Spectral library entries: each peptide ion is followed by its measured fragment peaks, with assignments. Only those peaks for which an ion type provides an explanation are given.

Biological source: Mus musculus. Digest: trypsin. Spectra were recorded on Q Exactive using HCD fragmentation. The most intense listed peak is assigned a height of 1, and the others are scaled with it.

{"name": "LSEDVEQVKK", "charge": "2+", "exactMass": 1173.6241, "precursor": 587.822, "masses": [84.04, 84.08, 86.10, 101.07, 101.11, 102.06, 129.10, 130.09, 147.11, 173.13, 183.11, 189.09, 199.07, 201.12, 217.08, 228.14, 228.17, 229.12, 245.08, 257.20, 258.11, 275.21, 312.16, 332.11, 357.18, 374.28, 445.19, 478.76, 485.31, 487.76, 502.34, 531.28, 631.38, 730.45, 845.47, 974.52, 1061.55], "heights": [0.15, 0.23, 1.00, 0.05, 0.03, 0.27, 0.31, 0.11, 0.23, 0.30, 0.12, 0.08, 0.06, 0.31, 0.08, 0.05, 0.03, 0.03, 0.03, 0.05, 0.04, 0.11, 0.06, 0.09, 0.04, 0.06, 0.07, 0.07, 0.03, 0.08, 0.04, 0.25, 0.12, 0.11, 0.18, 0.22, 0.20], "label": ["E-H2O immonium", "K-NH3 immonium", "L/I immonium", "Q immonium", "K immonium", "E immonium", "y(1)-H2O", "y(1)-NH3", "y(1)", "a(2)", "b(2)-H2O", "internal SE-CO", "internal SE-H2O", "b(2)", "internal SE", "internal QV", "internal VK", "internal VE", "internal ED", "y(2)-H2O", "internal EQ", "y(2)", "b(3)-H2O", "internal SED", "internal VEQ", "y(3)", "b(4)", "y(8)-H2O++", "y(4)-NH3", "y(8)++", "y(4)", "y(9)++", "y(5)", "y(6)", "y(7)", "y(8)", "y(9)"]}
Estimated probability: 99%

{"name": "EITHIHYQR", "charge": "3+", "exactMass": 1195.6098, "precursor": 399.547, "masses": [84.04, 86.10, 101.07, 102.06, 110.07, 136.08, 158.09, 175.12, 215.14, 223.16, 225.12, 239.11, 251.15, 285.15, 302.15, 303.18, 318.83, 352.20, 358.70, 393.54, 427.23, 466.24, 477.75, 603.30, 716.38], "heights": [0.61, 0.95, 0.23, 0.45, 1.00, 0.53, 0.10, 0.59, 0.40, 0.15, 0.09, 0.44, 0.13, 0.18, 0.17, 0.14, 0.11, 0.11, 0.15, 0.46, 0.33, 0.37, 0.35, 0.40, 0.27], "label": ["E-H2O immonium", "L/I immonium", "Q immonium", "a(1)", "H immonium", "Y immonium", "y(1)-NH3", "y(1)", "a(2)", "internal HI-CO", "b(2)-H2O", "internal TH", "internal HI", "y(6)+++", "y(4)++", "y(2)", "y(7)+++", "internal ITH", "y(5)++", "precursor-H2O+++", "y(6)++", "y(3)", "y(7)++", "y(4)", "y(5)"]}
Estimated probability: 99%

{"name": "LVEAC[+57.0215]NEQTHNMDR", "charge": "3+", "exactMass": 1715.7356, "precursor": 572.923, "masses": [133.04, 158.09, 173.09, 175.12, 183.08, 185.17, 201.09, 213.16, 230.11, 275.08, 290.15, 342.20, 421.19, 506.72, 535.23, 643.76, 652.76, 672.29, 688.28, 743.80, 744.29, 752.79, 773.34, 901.39, 1144.48], "heights": [0.11, 0.08, 0.13, 0.40, 0.12, 1.00, 0.25, 0.35, 0.08, 0.07, 0.07, 0.07, 0.12, 0.08, 0.19, 0.07, 0.20, 0.20, 0.23, 0.19, 0.31, 0.36, 0.21, 0.19, 0.14], "label": ["C(cam) immonium", "y(1)-NH3", "internal EA-CO", "y(1)", "internal EA-H2O", "a(2)", "internal EA", "b(2)", "internal QT", "internal C[+57.0215]N", "y(2)", "b(3)", "y(3)", "y(8)-H2O++", "y(4)", "y(10)-H2O++", "y(10)++", "y(5)", "y(11)++", "y(12)-H2O++", "y(12)-NH3++", "y(12)++", "y(6)", "y(7)", "y(9)"]}
Estimated probability: 99%

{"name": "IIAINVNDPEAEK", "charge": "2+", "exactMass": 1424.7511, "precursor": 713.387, "masses": [102.06, 129.10, 130.09, 147.11, 157.13, 185.13, 199.18, 200.14, 227.10, 227.18, 228.14, 276.16, 298.21, 299.17, 347.19, 383.30, 411.30, 412.26, 573.29, 688.31, 802.35, 901.43, 1015.47, 1199.59], "heights": [0.04, 0.08, 0.04, 0.09, 0.18, 0.12, 1.00, 0.03, 0.07, 0.83, 0.05, 0.04, 0.81, 0.09, 0.06, 0.04, 0.06, 0.04, 0.63, 0.08, 0.29, 0.21, 0.41, 0.41], "label": ["E immonium", "y(1)-H2O", "y(1)-NH3", "y(1)", "internal IA-CO", "internal IA", "a(2)", "internal IN-CO", "internal PE", "b(2)", "internal IN", "y(2)", "b(3)", "internal AIN", "y(3)", "a(4)", "b(4)", "internal IAIN", "y(5)", "y(6)", "y(7)", "y(8)", "y(9)", "y(11)"]}
Estimated probability: 99%